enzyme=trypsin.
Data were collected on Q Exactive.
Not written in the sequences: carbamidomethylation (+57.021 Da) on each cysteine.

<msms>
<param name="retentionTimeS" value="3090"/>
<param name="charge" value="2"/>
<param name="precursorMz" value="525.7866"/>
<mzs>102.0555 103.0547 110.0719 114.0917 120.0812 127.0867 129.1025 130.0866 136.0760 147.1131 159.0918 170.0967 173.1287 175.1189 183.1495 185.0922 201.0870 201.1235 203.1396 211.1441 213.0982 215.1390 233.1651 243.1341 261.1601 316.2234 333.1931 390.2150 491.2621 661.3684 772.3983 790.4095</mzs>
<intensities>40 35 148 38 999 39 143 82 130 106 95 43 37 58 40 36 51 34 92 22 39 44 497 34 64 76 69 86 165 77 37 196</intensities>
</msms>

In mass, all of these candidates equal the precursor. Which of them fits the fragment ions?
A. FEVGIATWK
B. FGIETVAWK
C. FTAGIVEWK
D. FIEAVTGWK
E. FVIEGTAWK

D
Matched ions (b and y): 2 for A, 2 for B, 2 for C, 6 for D and 2 for E.

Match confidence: high
Marked peaks:
y1: 147.1131
y2: 333.1931
y3: 390.2150
y4: 491.2621
y7: 790.4095
b2: 261.1601
y1-H2O: 129.1025
y1-NH3: 130.0866
y7-H2O: 772.3983
a2: 233.1651
int VT-CO: 173.1287
int EA: 201.0870
int VT: 201.1235
int IE-CO: 215.1390
int IE: 243.1341
immonium E: 102.0555
immonium F: 120.0812
immonium W: 159.0918